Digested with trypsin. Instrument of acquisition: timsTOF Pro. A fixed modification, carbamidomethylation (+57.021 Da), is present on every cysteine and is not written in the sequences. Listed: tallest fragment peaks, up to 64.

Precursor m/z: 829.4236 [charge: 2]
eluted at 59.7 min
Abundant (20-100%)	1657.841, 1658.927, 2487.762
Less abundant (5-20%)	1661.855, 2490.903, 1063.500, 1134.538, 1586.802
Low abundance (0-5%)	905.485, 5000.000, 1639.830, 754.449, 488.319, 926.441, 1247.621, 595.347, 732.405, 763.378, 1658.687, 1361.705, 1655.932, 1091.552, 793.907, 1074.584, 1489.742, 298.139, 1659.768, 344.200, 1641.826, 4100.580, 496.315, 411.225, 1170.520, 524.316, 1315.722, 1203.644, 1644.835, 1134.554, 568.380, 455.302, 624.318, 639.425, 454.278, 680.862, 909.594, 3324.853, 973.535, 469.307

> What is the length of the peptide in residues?
Residues: 14.

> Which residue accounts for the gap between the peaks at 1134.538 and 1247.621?
Spacing 113.083 -> leucine or isoleucine (L/I), residue mass 113.084.

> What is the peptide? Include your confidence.
APELLAHYCDSLLR, probability 99%

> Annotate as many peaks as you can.
298.139: b(3); 411.225: b(4); 488.319: y(4); 595.347: b(6); 624.318: y(10)^2+; 680.862: y(11)^2+; 732.405: b(7); 763.378: y(6); 793.907: y(13)^2+; 926.441: y(7); 1063.500: y(8); 1134.538: y(9); 1170.520: b(10); 1247.621: y(10); 1489.742: y(12); 1586.802: y(13); 1657.841: precursor

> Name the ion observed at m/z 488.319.
The peak at m/z 488.319 is the ion y(4), which here means the last 4 residues (SLLR), charge 1+.